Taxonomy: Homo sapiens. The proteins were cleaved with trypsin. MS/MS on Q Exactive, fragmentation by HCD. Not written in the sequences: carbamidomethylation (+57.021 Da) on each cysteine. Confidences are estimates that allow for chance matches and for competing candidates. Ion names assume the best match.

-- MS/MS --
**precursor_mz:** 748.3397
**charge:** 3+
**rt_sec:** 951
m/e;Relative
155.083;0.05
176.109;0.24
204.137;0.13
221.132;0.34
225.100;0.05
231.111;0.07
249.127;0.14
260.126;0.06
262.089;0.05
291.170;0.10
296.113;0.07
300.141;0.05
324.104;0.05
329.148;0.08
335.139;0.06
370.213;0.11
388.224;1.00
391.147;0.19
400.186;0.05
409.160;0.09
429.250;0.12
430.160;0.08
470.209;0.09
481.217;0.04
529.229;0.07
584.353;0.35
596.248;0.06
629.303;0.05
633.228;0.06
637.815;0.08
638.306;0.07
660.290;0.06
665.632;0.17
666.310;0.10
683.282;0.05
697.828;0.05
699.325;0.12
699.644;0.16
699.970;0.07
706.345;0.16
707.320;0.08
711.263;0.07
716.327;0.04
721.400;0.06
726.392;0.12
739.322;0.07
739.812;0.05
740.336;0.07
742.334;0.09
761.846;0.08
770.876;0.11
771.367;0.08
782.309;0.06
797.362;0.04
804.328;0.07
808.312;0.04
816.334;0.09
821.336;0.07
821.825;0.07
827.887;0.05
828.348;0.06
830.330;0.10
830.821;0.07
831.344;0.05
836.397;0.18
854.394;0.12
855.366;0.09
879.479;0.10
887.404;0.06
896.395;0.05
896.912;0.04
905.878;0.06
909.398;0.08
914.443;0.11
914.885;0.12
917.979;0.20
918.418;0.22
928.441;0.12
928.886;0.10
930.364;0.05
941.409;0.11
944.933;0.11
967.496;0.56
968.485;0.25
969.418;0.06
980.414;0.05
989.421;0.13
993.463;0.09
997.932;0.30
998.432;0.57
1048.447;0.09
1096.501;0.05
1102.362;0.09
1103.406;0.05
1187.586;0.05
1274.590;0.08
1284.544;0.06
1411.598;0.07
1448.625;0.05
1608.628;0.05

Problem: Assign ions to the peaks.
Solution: 204.137 y2; 221.132 a2; 231.111 b2-H2O; 249.127 b2; 291.170 y3; 370.213 y4-H2O; 388.224 y4; 391.147 b3-H2O; 409.160 b3; 584.353 y6; 629.303 y13-NH3++; 637.815 y13++; 665.632 y18+++; 697.828 y14-NH3++; 706.345 y14++; 711.263 b12++; 721.400 y7; 742.334 precursor-H2O+++; 770.876 y15++; 821.336 b14-H2O++; 821.825 b14-NH3++; 827.887 y16-NH3++; 830.330 b14++; 836.397 y16++; 879.479 y9; 909.398 y17-NH3++; 989.421 y18-NH3++; 997.932 y18++; 998.432 y18++ isotope; 1048.447 y19++; 1187.586 y12

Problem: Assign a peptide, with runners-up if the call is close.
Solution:
#1 FTCYMEHSGNHGTHPVPSGK | firm, 99%